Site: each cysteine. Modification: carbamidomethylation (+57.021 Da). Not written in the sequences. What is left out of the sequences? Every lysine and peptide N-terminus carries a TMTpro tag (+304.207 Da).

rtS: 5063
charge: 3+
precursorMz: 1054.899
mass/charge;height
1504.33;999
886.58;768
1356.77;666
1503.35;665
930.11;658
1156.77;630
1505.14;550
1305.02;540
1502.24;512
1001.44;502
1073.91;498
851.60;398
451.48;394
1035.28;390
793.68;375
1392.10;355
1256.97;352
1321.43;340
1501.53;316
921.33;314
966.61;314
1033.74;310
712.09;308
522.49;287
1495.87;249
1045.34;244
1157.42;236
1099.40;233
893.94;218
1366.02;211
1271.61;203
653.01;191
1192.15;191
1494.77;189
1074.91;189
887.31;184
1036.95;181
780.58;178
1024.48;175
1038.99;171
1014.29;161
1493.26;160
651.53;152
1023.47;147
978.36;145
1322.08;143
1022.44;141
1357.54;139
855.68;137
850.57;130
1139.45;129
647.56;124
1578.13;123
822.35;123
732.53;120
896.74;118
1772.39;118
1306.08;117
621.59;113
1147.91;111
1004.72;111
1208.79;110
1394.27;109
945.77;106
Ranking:
1. QWLKEEYGESPLQDAEEAK 99%
Modified residues: only the fixed ones
Chemical formula: C123[13C]21H223N27[15N]6O45
Calculated monoisotopic mass: 3161.6702 Da
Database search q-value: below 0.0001
Protein: Dual specificity protein phosphatase 22 (DUSP22, Q9NRW4)
Protein positions: 148-166
Species: Homo sapiens
Order not fixed by the main ion series: W2-L3, K4-E5, P11-L12
What each peak is:
451.48  y1
522.49  y2
647.56  b5 2+
651.53  y3
653.01  y9 2+
712.09  b6 2+
732.53  b3
780.58  y4
793.68  b7 2+
822.35  b8 2+
851.60  y5
886.58  b9 2+
921.33  b10-H2O 2+
930.11  b10 2+
966.61  y6
1035.28  b12 2+
1099.40  b13 2+
1147.91  b14-H2O 2+ or b4-NH3
1156.77  b14 2+
1192.15  b15 2+
1256.97  b16 2+
1321.43  b17 2+
1356.77  b18 2+
1366.02  y18 2+

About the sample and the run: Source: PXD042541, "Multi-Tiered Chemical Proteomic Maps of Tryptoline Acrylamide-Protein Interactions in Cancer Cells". The sample was prepared from Homo sapiens. Sample details: strain: Ramos; material: cells. Digested with trypsin. Frag. method: CID. Low-resolution MS/MS; allow 0.5 m/z on fragment masses.